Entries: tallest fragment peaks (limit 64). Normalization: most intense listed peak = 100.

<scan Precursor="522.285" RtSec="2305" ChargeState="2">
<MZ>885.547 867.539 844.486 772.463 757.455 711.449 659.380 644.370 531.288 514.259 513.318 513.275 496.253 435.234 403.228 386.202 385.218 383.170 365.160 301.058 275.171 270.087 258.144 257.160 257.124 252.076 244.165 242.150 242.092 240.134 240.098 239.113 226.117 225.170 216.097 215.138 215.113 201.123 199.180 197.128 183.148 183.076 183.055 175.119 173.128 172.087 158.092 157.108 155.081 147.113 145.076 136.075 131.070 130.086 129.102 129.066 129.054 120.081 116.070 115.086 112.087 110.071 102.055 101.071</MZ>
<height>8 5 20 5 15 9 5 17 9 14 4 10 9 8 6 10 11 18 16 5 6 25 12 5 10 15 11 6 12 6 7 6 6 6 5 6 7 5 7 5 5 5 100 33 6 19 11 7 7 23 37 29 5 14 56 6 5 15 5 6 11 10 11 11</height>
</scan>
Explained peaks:
101.071 → a1+
129.102 → y1-H2O+
130.086 → y1-NH3+
147.113 → y1+
239.113 → b2-H2O+
240.098 → b2-NH3+
257.124 → b2+
257.160 → y2-H2O+
258.144 → y2-NH3+
275.171 → y2+
385.218 → y3-H2O+
386.202 → y3-NH3+
403.228 → y3+
496.253 → b4-NH3+
513.275 → b4+
514.259 → y4-NH3+
531.288 → y4+
659.380 → y5+
Proposed peptide: QQQKQQQK 99%
Matched intensity: 28% | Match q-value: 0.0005 | Observed mass: 1042.555 Da
Looks chimeric with: RLITGLGVGR (2+, m/z 521.33): y1+ 175.119, b7+ 711.449, y8+ 772.463, b9+ 867.539, y9+ 885.547

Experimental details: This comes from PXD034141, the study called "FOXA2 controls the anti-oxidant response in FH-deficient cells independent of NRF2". The origin of the sample is Mus musculus. Recorded for this sample: strain: Fh1fl/fl cell line; material: cells; genotype: wild type (Fh1 floxed); time: 48 hours culture; extract: RIME immunoprecipitation, on-bead tryptic digest. The protein sample was treated with trypsin for digestion. Fragment spectra were generated by HCD and measured on Q Exactive HF.